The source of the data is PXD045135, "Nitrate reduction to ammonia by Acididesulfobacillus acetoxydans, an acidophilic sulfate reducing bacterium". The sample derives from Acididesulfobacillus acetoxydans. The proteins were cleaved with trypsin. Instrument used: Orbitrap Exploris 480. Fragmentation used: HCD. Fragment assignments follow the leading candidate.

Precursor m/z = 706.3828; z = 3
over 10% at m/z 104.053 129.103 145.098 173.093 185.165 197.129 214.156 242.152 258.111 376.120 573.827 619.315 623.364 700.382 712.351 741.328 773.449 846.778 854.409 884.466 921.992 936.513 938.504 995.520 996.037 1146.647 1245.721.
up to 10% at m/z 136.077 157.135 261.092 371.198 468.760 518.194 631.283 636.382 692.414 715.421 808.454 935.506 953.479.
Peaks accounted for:
y5	636.382
y6 +H	773.449
y7 +Y	936.513
y7++	468.760
y9 +PI	1146.647
y9++	573.827
y10 +V	1245.721
y10++	623.364
y12++ +AI	715.421
y14++ +DA	808.454
y16++ +ME	938.504
b2 +QI	242.152
b7-H2O	741.328
b8-H2O	854.409
b9-H2O	953.479
a2	214.156
precursor-H2O+++	700.382
internal VP	197.129
internal DAA	258.111
internal ME	261.092
internal DAAI	371.198
internal MED	376.120
M immonium	104.053
Y immonium	136.077
Sequence: QIMEDAAIVPIYHSKVFR (probable)
Mods: none; Elemental formula: C97H153N25O26S; Mass error: +6.0 ppm; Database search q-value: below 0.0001